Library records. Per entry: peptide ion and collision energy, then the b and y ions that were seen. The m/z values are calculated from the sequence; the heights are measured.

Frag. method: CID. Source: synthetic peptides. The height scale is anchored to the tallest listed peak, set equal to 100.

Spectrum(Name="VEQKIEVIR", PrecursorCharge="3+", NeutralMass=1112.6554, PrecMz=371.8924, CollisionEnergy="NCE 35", peakList=[(175.1190, 2, "y1"), (194.1394, 1, "y3(2+)"), (229.1183, 30, "b2"), (243.1396, 1, "b4(2+)"), (258.6606, 2, "y4(2+)"), (288.2030, 4, "y2"), (299.6816, 2, "b5(2+)"), (315.2027, 4, "y5(2+)"), (357.1768, 1, "b3"), (364.2029, 3, "b6(2+)"), (379.2502, 4, "y6(2+)"), (387.2714, 9, "y3"), (413.7371, 1, "b7(2+)"), (443.2794, 100, "y7(2+)"), (470.2791, 1, "b8(2+)"), (485.2718, 2, "b4"), (507.8008, 67, "y8(2+)"), (516.3140, 15, "y4"), (598.3559, 1, "b5"), (629.3981, 5, "y5"), (727.3985, 1, "b6"), (757.4930, 1, "y6"), (826.4669, 1, "b7")])

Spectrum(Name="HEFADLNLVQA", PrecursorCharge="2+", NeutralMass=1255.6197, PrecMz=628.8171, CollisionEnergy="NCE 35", peakList=[(218.1135, 25, "y2"), (317.1819, 7, "y3"), (414.1772, 3, "b3"), (414.1878, 3, "b7(2+)"), (430.2660, 4, "y4"), (470.7298, 20, "b8(2+)"), (485.2143, 5, "b4"), (520.2640, 100, "b9(2+)"), (544.3090, 4, "y5"), (584.2933, 62, "b10(2+)"), (600.2413, 4, "b5"), (657.3930, 1, "y6"), (713.3253, 6, "b6"), (772.4199, 2, "y7"), (827.3682, 8, "b7"), (843.4570, 1, "y8"), (940.4523, 30, "b8"), (1039.5208, 83, "b9"), (1167.5793, 1, "b10")])

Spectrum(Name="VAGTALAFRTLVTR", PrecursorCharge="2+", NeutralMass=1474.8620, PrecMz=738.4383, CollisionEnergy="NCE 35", peakList=[(228.1343, 7, "b3"), (276.1666, 16, "y2"), (329.1819, 11, "b4"), (375.2350, 18, "y3"), (400.2191, 12, "b5"), (444.2585, 14, "b9(2+)"), (446.7718, 4, "y7(2+)"), (482.2903, 13, "y8(2+)"), (488.3191, 20, "y4"), (513.3031, 9, "b6"), (538.8324, 37, "y9(2+)"), (551.3244, 8, "b11(2+)"), (574.3510, 45, "y10(2+)"), (584.3402, 12, "b7"), (589.3668, 73, "y5"), (624.8748, 32, "y11(2+)"), (651.3824, 7, "b13(2+)"), (653.3855, 35, "y12(2+)"), (688.9041, 34, "y13(2+)"), (731.4086, 4, "b8"), (745.4679, 2, "y6"), (887.5098, 39, "b9"), (892.5363, 18, "y7"), (963.5734, 23, "y8"), (988.5574, 21, "b10"), (1076.6575, 8, "y9"), (1101.6415, 48, "b11"), (1147.6946, 10, "y10"), (1200.7100, 69, "b12"), (1248.7423, 26, "y11"), (1301.7576, 100, "b13"), (1305.7638, 1, "y12")])

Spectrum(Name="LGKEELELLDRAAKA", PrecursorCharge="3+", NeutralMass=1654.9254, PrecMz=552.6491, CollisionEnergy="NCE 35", peakList=[(171.1128, 2, "b2"), (180.6157, 1, "y4(2+)"), (218.1499, 10, "y2"), (258.6663, 21, "y5(2+)"), (279.1501, 1, "b5(2+)"), (289.1870, 3, "y3"), (299.2078, 12, "b3"), (316.1797, 3, "y6(2+)"), (335.6921, 3, "b6(2+)"), (360.2242, 3, "y4"), (372.7218, 9, "y7(2+)"), (400.2134, 7, "b7(2+)"), (428.2504, 22, "b4"), (429.2638, 53, "y8(2+)"), (456.7555, 16, "b8(2+)"), (493.7851, 12, "y9(2+)"), (513.2975, 5, "b9(2+)"), (516.3253, 25, "y5"), (550.3271, 1, "y10(2+)"), (557.2930, 7, "b5"), (570.8110, 4, "b10(2+)"), (614.8484, 42, "y11(2+)"), (631.3522, 37, "y6"), (648.8615, 13, "b11(2+)"), (670.3770, 54, "b6"), (679.3698, 100, "y12(2+)"), (684.3801, 26, "b12(2+)"), (719.8986, 78, "b13(2+)"), (743.4172, 48, "y13(2+)"), (744.4363, 40, "y7"), (771.9279, 66, "y14(2+)"), (783.9461, 15, "b14(2+)"), (799.4196, 51, "b7"), (857.5203, 15, "y8"), (912.5037, 26, "b8"), (986.5629, 4, "y9"), (1025.5878, 2, "b9"), (1099.6470, 1, "y10"), (1140.6146, 18, "b10"), (1228.6896, 1, "y11"), (1296.7158, 1, "b11"), (1357.7322, 1, "y12"), (1367.7529, 1, "b12"), (1438.7900, 1, "b13")])

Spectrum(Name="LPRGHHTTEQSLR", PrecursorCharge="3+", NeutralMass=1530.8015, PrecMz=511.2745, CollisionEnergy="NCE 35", peakList=[(175.1190, 9, "y1"), (252.1505, 3, "y4(2+)"), (281.1664, 1, "b5(2+)"), (288.2030, 1, "y2"), (316.6718, 2, "y5(2+)"), (349.6959, 71, "b6(2+)"), (367.1956, 7, "y6(2+)"), (367.2452, 7, "b3"), (400.2197, 72, "b7(2+)"), (417.7194, 12, "y7(2+)"), (424.2667, 13, "b4"), (450.7436, 12, "b8(2+)"), (486.2489, 90, "y8(2+)"), (503.2936, 41, "y4"), (554.7783, 8, "y9(2+)"), (561.3256, 100, "b5"), (579.2941, 10, "b10(2+)"), (583.2891, 2, "y10(2+)"), (622.8102, 22, "b11(2+)"), (632.3362, 48, "y5"), (679.3522, 12, "b12(2+)"), (698.3845, 20, "b6"), (709.8660, 9, "y12(2+)"), (733.3839, 74, "y6"), (799.4322, 2, "b7"), (834.4316, 51, "y7"), (971.4905, 2, "y8"), (1108.5494, 1, "y9"), (1165.5708, 1, "y10")])

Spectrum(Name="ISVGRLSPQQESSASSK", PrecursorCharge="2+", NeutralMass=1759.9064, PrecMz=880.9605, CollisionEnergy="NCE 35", peakList=[(300.1918, 1, "b3"), (321.1768, 18, "y3"), (357.2133, 3, "b4"), (392.2140, 11, "y4"), (412.1932, 1, "y8(2+)"), (469.7745, 1, "b9(2+)"), (476.2225, 1, "y9(2+)"), (479.2460, 16, "y5"), (513.3143, 27, "b5"), (524.7489, 2, "y10(2+)"), (566.2780, 50, "y6"), (568.2650, 3, "y11(2+)"), (598.3251, 16, "b11(2+)"), (626.3984, 17, "b6"), (641.8411, 5, "b12(2+)"), (685.3572, 18, "b13(2+)"), (695.3206, 59, "y7"), (702.8575, 7, "y13(2+)"), (713.4304, 95, "b7"), (720.8757, 2, "b14(2+)"), (731.3682, 24, "y14(2+)"), (764.3917, 6, "b15(2+)"), (780.9025, 39, "y15(2+)"), (810.4832, 3, "b8"), (823.3792, 16, "y8"), (824.4185, 30, "y16(2+)"), (938.5418, 38, "b9"), (951.4378, 5, "y9"), (1048.4906, 100, "y10"), (1066.6003, 46, "b10"), (1135.5226, 32, "y11"), (1195.6429, 77, "b11"), (1248.6067, 17, "y12"), (1282.6750, 28, "b12"), (1369.7070, 14, "b13"), (1404.7078, 1, "y13"), (1440.7441, 38, "b14"), (1461.7292, 5, "y14"), (1527.7761, 24, "b15"), (1560.7976, 2, "y15"), (1614.8082, 10, "b16"), (1647.8297, 1, "y16")])

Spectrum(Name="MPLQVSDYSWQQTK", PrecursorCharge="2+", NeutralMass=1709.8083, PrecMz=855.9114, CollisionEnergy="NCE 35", peakList=[(248.1605, 2, "y2"), (342.1846, 13, "b3"), (376.2191, 3, "y3"), (470.2432, 16, "b4"), (470.7298, 16, "y7(2+)"), (504.2776, 7, "y4"), (528.2433, 1, "y8(2+)"), (569.3116, 15, "b5"), (571.7593, 2, "y9(2+)"), (621.2935, 2, "y10(2+)"), (656.3436, 3, "b6"), (690.3569, 13, "y5"), (771.3705, 17, "b7"), (777.3890, 29, "y6"), (790.3912, 24, "y13(2+)"), (934.4339, 10, "b8"), (940.4523, 26, "y7"), (1021.4659, 8, "b9"), (1055.4792, 18, "y8"), (1142.5112, 100, "y9"), (1207.5452, 3, "b10"), (1241.5797, 51, "y10"), (1335.6038, 10, "b11"), (1369.6383, 16, "y11"), (1463.6624, 4, "b12"), (1482.7223, 9, "y12"), (1564.7101, 3, "b13"), (1579.7751, 1, "y13")])